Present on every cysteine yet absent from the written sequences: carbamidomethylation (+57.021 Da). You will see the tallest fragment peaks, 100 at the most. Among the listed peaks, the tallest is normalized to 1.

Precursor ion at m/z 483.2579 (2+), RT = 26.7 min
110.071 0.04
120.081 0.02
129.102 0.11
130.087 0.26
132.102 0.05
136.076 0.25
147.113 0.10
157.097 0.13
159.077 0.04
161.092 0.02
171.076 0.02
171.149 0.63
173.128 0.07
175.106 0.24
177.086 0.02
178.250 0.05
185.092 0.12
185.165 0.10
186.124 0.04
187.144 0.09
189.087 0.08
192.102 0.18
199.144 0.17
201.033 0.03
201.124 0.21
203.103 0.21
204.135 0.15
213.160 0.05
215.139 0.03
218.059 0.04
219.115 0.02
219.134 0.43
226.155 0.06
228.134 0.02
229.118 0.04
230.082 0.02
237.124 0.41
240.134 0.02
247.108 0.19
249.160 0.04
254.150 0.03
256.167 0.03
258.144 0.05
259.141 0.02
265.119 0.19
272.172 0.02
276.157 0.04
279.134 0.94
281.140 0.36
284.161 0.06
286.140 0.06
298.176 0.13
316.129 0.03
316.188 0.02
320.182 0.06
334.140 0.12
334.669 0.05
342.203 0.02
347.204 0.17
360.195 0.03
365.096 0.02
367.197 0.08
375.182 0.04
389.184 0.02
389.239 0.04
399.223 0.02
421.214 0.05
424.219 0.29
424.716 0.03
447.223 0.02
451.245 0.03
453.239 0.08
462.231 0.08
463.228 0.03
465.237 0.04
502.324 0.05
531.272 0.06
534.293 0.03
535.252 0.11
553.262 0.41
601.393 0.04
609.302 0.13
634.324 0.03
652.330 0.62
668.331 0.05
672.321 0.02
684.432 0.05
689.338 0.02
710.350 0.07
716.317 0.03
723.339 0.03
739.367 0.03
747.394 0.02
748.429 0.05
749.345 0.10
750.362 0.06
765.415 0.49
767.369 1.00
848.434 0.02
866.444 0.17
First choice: VVGTFDATR (very high)
Chemical formula: C42H68N12O14
Monoisotopic mass: 964.4978 Da
Precursor error: +3.6 ppm
Explained intensity: 24%
Bond coverage: 6 of 8
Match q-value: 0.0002
Measured neutral mass: 964.501 Da
Fragment assignments: Imm-F at 120.081, a_2 at 171.149, b_2 at 199.144, int VGT-18 at 240.134, b_3 at 256.167, int VGT at 258.144, y_2-17 at 259.141, int FDA at 334.140, y_3 at 347.204, y_7-18(2+) at 375.182, y_8-18(2+) at 424.716, y_4 at 462.231, y_5 at 609.302, y_6 at 710.350, y_7 at 767.369, y_8-18 at 848.434, y_8 at 866.444

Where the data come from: This one is from Moorella thermoacetica ATCC 39073. Conditions of this sample: strain: ATCC 39073. Digestion was done with trypsin. Acquisition details: instrument Orbitrap Fusion Lumos, fragmentation HCD.